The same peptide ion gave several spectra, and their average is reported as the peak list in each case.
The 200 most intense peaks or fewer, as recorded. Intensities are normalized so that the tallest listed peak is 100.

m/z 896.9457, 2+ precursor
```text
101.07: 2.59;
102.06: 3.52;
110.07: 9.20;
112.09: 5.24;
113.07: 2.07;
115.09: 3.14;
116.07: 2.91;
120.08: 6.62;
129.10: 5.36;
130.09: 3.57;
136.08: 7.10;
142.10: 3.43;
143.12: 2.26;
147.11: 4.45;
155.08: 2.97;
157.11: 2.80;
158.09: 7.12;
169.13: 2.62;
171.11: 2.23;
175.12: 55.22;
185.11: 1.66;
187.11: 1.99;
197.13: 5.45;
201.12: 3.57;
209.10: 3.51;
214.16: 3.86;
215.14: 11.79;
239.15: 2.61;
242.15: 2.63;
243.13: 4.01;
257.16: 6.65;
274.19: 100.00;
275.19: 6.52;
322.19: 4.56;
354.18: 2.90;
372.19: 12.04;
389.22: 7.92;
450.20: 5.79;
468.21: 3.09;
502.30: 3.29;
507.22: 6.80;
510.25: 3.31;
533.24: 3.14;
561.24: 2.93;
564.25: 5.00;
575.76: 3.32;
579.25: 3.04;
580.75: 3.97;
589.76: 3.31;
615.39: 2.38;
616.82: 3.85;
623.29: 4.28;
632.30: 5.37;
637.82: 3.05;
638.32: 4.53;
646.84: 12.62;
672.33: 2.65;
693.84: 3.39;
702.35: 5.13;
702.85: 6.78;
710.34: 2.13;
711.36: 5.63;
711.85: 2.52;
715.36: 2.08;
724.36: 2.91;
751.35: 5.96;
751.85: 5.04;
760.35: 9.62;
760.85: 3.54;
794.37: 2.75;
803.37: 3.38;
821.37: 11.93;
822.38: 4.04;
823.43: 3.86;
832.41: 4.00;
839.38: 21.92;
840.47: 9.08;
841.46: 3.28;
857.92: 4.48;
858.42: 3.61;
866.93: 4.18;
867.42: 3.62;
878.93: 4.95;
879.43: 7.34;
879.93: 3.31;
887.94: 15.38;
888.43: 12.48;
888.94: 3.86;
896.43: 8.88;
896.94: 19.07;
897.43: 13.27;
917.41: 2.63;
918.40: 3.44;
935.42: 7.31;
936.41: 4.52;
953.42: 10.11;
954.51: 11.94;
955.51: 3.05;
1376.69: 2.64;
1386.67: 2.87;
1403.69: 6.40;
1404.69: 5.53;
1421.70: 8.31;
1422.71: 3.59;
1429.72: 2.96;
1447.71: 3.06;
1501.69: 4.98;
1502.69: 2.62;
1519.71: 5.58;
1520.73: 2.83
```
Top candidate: EIEEGLINNQILDVR plus a potassium ion in place of a proton (+37.956 Da), site not determined (99%)
Protein's organism: Escherichia coli
Peak assignments: 175.12 is y1, 274.19 is y2, 389.22 is y3, 502.30 is y4, 615.39 is y5, 711.36 is y12^2+, 243.13 is b2, 936.41 is b8, 1519.71 is b13, 157.11 is y1-H2O, 158.09 is y1-NH3, 257.16 is y2-NH3, 954.51 is y8-NH3, 702.35 is y12-H2O^2+, 702.85 is y12-NH3^2+, 823.43 is y14-H2O^2+, 918.40 is b8-H2O, 1386.67 is b12-H2O, 1501.69 is b13-H2O, 102.06 is a1, 215.14 is a2, 887.94 is prec-H2O^2+, 896.94 is prec^2+, 143.12 is internal-GL-CO, 171.11 is internal-GL, 214.16 is internal-QI-CO, 242.15 is internal-QI, 101.07 is imm Q, 112.09 is imm R-NH3, 275.19 is y2 isotope, 711.85 is y12^2+ isotope, 888.43 is prec-H2O^2+ isotope, 888.94 is prec-H2O^2+ 2nd isotope, 897.43 is prec^2+ isotope, 955.51 is y8-NH3 isotope, 1502.69 is b13-H2O isotope, 1520.73 is b13 isotope

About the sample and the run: Biological source: Escherichia coli. MS2 fragmentation method: HCD.